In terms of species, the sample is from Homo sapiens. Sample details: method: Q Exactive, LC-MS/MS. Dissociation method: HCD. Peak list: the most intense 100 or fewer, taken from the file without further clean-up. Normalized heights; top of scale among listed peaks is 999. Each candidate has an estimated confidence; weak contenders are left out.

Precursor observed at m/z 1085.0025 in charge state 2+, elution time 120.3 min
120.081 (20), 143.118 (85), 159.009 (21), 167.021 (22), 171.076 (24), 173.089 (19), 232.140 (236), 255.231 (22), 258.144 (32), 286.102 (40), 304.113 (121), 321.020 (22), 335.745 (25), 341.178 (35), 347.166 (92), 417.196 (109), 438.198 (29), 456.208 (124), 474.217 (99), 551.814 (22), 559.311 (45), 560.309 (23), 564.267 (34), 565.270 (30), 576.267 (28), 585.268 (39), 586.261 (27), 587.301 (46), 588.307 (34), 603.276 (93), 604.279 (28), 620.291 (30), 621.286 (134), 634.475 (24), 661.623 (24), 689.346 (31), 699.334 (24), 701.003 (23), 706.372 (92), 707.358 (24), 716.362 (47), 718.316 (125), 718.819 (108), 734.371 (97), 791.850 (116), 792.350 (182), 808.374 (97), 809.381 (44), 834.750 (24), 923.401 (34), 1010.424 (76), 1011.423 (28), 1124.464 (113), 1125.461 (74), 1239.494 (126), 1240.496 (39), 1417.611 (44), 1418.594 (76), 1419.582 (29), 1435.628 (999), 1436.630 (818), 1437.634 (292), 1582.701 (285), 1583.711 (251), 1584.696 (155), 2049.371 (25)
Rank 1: GISTDIFPVDNSDTSSSVDGR (confidence 0.99)
Modified residues: none
Formula: C89H141N25O38
Calculated mass: 2167.9869 Da
Error: +1.6 ppm
Source protein: PHD finger protein 14 (PHF14, O94880)
Location: 587-607
Precursor neutral mass: 2167.990 Da
Order taken from the database: G1-S3, T4-D5, P8-V9, T14-S15, S16-V18, G20-R21
Peak annotations: 232.14 y(2), 347.17 y(3), 620.29 y(6), 808.37 y(8), 923.40 y(9), 1010.42 y(10), 1124.46 y(11), 1239.49 y(12), 1435.63 y(14), 718.32 y(14)^2+, 1582.70 y(15), 791.85 y(15)^2+, 258.14 b(3), 474.22 b(5), 587.30 b(6), 734.37 b(7), 603.28 y(6)-NH3, 1417.61 y(14)-H2O, 1418.59 y(14)-NH3, 341.18 b(4)-H2O, 456.21 b(5)-H2O, 716.36 b(7)-H2O, 143.12 a(2), 706.37 a(7), 286.10 STD-H2O internal, 304.11 STD internal, 417.20 ISTD internal, 120.08 Imm-F, 588.31 b(6) isotope, 604.28 y(6)-NH3 isotope, 718.82 y(14)^2+ isotope, 792.35 y(15)^2+ isotope, 809.38 y(8) isotope, 1011.42 y(10) isotope, 1125.46 y(11) isotope, 1240.50 y(12) isotope, 1436.63 y(14) isotope, 1437.63 y(14) 2nd isotope, 1583.71 y(15) isotope